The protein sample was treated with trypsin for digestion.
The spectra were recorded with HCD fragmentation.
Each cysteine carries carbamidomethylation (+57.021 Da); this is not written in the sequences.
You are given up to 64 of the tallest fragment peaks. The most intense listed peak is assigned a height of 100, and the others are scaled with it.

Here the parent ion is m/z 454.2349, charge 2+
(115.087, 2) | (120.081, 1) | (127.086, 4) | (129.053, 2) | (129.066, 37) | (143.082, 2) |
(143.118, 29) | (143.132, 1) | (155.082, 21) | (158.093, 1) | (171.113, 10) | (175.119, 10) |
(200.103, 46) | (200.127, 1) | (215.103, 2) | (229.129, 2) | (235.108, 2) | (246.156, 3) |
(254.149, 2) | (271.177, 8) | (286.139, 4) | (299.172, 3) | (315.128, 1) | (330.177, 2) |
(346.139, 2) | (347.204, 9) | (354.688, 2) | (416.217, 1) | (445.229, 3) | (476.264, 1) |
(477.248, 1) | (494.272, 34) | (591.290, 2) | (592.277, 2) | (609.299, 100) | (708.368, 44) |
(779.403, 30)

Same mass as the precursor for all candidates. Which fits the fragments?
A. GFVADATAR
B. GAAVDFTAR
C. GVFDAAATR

Answer: B
The matched b and y ions number 3 for A, 11 for B and 2 for C.

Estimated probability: 99%
Peak labels: y1+ at 175.119, y2+ at 246.156, y3+ at 347.204, y4+ at 494.272, y5+ at 609.299, y6+ at 708.368, y6++ at 354.688, y7+ at 779.403, b2+ at 129.066, b3+ at 200.103, b4+ at 299.172, y1-NH3+ at 158.093, y2-NH3+ at 229.129, y3-NH3+ at 330.177, y4-H2O+ at 476.264, y4-NH3+ at 477.248, y5-H2O+ at 591.290, y5-NH3+ at 592.277, a4+ at 271.177, parent-H2O++ at 445.229, int AA-CO at 115.087, int AA at 143.082, int AV-CO at 143.118, int AV at 171.113, int VD at 215.103, int AVD at 286.139, imm. F at 120.081